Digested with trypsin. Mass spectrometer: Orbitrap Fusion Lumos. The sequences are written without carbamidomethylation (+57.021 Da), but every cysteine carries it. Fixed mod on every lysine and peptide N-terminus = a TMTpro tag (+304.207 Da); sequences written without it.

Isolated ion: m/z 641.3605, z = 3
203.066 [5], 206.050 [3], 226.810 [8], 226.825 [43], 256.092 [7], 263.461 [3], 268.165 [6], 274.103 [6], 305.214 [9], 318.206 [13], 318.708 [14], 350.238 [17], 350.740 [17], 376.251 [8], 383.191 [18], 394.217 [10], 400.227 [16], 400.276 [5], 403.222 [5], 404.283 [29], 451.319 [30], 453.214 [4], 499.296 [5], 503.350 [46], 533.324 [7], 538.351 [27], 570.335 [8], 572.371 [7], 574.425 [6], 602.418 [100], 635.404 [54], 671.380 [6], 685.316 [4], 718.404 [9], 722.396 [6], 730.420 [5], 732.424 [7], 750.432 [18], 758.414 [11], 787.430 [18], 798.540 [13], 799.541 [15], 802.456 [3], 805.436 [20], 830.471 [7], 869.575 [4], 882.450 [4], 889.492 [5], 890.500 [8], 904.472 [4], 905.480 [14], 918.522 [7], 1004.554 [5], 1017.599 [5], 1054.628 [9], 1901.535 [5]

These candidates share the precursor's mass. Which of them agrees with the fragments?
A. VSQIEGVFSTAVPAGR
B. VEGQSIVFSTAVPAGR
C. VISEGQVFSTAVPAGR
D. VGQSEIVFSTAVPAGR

The answer is B, VEGQSIVFSTAVPAGR.

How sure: 0.99
Peak identities: y(4) 400.227, y(5) 499.296, y(6) 570.335, y(7) 671.380, y(8) 758.414, y(9) 905.480, y(10) 1004.554, b(1) 404.283, b(2) 533.324, b(4) 718.404, b(5) 805.436, b(6) 918.522, b(7) 1017.599, b(5)-H2O 787.430, internal AVP 268.165, cleaved tag 305.214
Probably co-isolated: VVVPVADSVDPSK (3+), giving y(1) 451.319, b(2) 503.350, y(2) 538.351, b(3) 602.418, y(3) 635.404, y(4) 750.432, b(5) 798.540, b(6) 869.575